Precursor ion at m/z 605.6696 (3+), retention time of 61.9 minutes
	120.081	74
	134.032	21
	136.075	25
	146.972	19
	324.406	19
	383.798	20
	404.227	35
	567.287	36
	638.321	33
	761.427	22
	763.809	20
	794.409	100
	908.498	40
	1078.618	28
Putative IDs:
1. LGRYSALFLGVAYGATR - 0.90
Mods: none | Precursor mass error: +1.7 ppm | Bonds covered: 7 of 16 | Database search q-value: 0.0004 | From protein: ATP synthase F(0) complex subunit e, mitochondrial (ATP5ME, P56385) | Location: 13-29 | Protein's organism: Homo sapiens | Observed mass: 1813.987 Da | Order taken from the database: L1-L7, G14-R17
Peaks accounted for: 404.23 [y4]; 567.29 [y5]; 638.32 [y6]; 794.41 [y8]; 761.43 [b7]; 908.50 [b8]; 1078.62 [b10]; 120.08 [imm F]; 136.08 [imm Y]

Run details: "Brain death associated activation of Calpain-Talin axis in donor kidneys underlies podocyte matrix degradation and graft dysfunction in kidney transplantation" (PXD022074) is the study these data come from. Derived from Homo sapiens. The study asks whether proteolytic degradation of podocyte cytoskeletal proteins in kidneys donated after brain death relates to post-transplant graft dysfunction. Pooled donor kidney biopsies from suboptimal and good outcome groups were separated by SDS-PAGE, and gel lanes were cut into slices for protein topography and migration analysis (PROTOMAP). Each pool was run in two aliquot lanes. Sample conditions: run type: fraction series; material: kidney cortex biopsy, pooled; fraction: gel slice 24. Digestion protease: trypsin. Tandem mass spectra were obtained on Q Exactive HF.